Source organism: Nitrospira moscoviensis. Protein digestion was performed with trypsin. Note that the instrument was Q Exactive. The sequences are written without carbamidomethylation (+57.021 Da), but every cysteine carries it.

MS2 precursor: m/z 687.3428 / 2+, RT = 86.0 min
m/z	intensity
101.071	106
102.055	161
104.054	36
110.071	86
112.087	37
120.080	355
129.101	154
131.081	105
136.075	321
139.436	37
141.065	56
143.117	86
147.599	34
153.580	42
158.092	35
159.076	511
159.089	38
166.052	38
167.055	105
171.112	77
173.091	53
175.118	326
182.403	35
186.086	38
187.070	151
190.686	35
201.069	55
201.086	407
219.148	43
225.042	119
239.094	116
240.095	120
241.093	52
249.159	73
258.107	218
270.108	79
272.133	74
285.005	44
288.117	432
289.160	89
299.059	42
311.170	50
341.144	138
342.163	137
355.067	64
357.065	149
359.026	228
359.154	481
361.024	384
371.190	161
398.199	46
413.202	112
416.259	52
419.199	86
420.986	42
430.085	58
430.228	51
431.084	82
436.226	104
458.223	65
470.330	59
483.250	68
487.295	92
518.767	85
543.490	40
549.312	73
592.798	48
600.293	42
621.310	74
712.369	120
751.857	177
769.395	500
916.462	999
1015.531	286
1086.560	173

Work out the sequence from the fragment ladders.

With m/z 687.3428 and charge 2+, the precursor has a neutral mass of 1372.671 Da.

y ions read from the C-terminal end; the starting point is water plus a proton (19.018):
y1 175.118: +156.100 = R
y2 289.160: +114.042 = N
y3 436.226: +147.066 = F
y4 549.312: +113.086 = L/I
y5 712.369: +163.057 = Y
y6 769.395: +57.026 = G
y7 916.462: +147.067 = F
y8 1015.531: +99.069 = V
y9 1086.560: +71.029 = A
End of the y ladder to MH+: 287.12 = a gap, perhaps T + W

b series, read from the N-terminus, starting from a proton (1.007):
b2 159.076: +158.069 = a gap, perhaps A + S, or G + T
b3 288.117: +129.041 = E
b4 359.154: +71.037 = A
b5 458.223: +99.069 = V

These singly charged ions give only part of the sequence: [158.069 Da]EAVFGYLFNR. L stands for leucine or isoleucine, which have the same mass.

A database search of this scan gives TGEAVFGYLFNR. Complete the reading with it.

The gap of 158.069 is TG, calculated 158.069.
The whole peptide comes to 1372.678 Da, against 1372.671 measured.

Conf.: 0.99
Assignments: 102.055 [imm E]; 112.087 [imm R-NH3]; 120.080 [imm F]; 131.081 [a2]; 136.075 [imm Y]; 141.065 [b2-H2O]; 143.117 [int(AV-CO)]; 158.092 [y1-NH3]; 159.076 [b2]; 171.112 [int(AV)]; 173.091 [int(EA-CO)]; 175.118 [y1]; 187.070 [int(GE)]; 201.086 [int(EA)]; 240.095 [int(GEA-H2O)]; 258.107 [int(GEA)]; 270.108 [b3-H2O]; 272.133 [y2-NH3]; 288.117 [b3]; 289.160 [y2]; 341.144 [b4-H2O]; 359.154 [b4]; 419.199 [y3-NH3]; 430.228 [a5]; 436.226 [y3]; 458.223 [b5]; 549.312 [y4]; 712.369 [y5]; 769.395 [y6]; 916.462 [y7]; 1015.531 [y8]; 1086.560 [y9]